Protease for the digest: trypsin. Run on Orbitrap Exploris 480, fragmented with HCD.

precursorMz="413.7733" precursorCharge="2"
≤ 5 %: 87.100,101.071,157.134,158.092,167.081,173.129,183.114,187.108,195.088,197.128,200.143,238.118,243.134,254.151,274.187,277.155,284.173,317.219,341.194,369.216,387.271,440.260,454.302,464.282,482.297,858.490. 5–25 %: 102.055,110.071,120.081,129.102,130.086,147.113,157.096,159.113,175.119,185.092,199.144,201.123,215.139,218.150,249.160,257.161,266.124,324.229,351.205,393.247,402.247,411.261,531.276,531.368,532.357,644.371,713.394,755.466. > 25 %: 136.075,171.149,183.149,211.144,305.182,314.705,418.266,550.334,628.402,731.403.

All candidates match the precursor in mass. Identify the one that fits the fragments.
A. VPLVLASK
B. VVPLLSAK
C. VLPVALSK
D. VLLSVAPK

Answer: B

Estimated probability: 99%
Peak assignments:
* 171.149 = a2
* 628.402 = y6
* 314.705 = y6^2
* 418.266 = y4
* 305.182 = y3
* 129.102 = y1-H2O
* 199.144 = b2
* 147.113 = y1
* 130.086 = y1-NH3
* 324.229 = PLL internal
* 411.261 = PLLS internal
* 218.150 = y2
* 201.123 = y2-NH3
* 482.297 = PLLSA internal